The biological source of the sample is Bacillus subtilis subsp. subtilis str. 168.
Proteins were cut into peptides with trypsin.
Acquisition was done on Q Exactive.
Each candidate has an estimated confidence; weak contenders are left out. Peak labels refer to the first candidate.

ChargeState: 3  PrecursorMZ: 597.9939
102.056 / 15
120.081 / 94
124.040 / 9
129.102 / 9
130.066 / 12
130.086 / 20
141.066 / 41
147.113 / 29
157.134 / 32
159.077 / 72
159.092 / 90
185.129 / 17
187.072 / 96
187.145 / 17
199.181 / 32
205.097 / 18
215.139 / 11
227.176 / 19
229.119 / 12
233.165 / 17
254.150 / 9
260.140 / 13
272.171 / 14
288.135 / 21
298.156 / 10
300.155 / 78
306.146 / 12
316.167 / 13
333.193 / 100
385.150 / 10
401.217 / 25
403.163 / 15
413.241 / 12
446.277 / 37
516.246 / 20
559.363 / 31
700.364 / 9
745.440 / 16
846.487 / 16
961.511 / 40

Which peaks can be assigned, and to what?
imm E 102.056, imm F 120.081, y1-H2O 129.102, y1-NH3 130.086, y1 147.113, a2 159.077, imm W 159.092, b2 187.072, int(TI-CO) 187.145, int(LL-CO) 199.181, int(FG) 205.097, int(TI) 215.139, int(LL) 227.176, int(ID) 229.119, int(TW-CO) 260.140, int(TW) 288.135, b3 300.155, int(FGT) 306.146, y2-NH3 316.167, y2 333.193, int(DTW-H2O) 385.150, int(TWL) 401.217, int(DTW) 403.163, b4 413.241, y3 446.277, int(IDTW) 516.246, y4 559.363, b7-H2O 700.364, y5 745.440, y6 846.487, y7 961.511

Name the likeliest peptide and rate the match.
GELLFGTIDTWLIWK 0.99

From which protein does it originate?
Glycerol kinase (glpK, P18157), residues 157 to 171.

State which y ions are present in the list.
y1, y2, y3, y4, y5, y6 and y7.

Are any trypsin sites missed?
Missed sites: 0.

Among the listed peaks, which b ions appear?
b2, b3 and b4.